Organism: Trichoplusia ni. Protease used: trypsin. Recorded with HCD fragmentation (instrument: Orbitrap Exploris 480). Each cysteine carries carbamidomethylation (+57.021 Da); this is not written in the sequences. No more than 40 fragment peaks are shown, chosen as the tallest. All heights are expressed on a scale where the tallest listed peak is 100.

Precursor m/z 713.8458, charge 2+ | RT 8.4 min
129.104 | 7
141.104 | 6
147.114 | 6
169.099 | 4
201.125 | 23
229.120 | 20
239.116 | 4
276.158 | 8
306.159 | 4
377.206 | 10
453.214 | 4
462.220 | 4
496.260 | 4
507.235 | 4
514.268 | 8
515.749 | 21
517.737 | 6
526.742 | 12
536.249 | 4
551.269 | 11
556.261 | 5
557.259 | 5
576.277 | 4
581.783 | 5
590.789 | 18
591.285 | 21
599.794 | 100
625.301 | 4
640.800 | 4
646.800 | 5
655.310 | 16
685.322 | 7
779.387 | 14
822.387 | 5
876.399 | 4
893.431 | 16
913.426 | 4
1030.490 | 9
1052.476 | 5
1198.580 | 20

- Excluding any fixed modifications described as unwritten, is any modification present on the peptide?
  Nope.

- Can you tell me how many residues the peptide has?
  12 residues long.

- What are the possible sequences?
  VEPAHNHQHTEK - 99%

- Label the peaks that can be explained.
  [(147.114, "y1"), (276.158, "y2"), (377.206, "y3"), (514.268, "y4"), (779.387, "y6"), (893.431, "y7"), (1030.490, "y8"), (515.749, "y8(2+)"), (551.269, "y9(2+)"), (1198.580, "y10"), (599.794, "y10(2+)"), (229.120, "b2"), (576.277, "b10(2+)"), (640.800, "b11(2+)"), (129.104, "y1-18"), (496.260, "y4-18"), (625.301, "y5-17"), (876.399, "y7-17"), (507.235, "y8-17(2+)"), (590.789, "y10-18(2+)"), (591.285, "y10-17(2+)"), (655.310, "y11-18(2+)"), (201.125, "a2"), (141.104, "PA-28 internal"), (169.099, "PA internal"), (239.116, "HT internal"), (306.159, "PAH internal"), (685.322, "PAHNHQ internal")]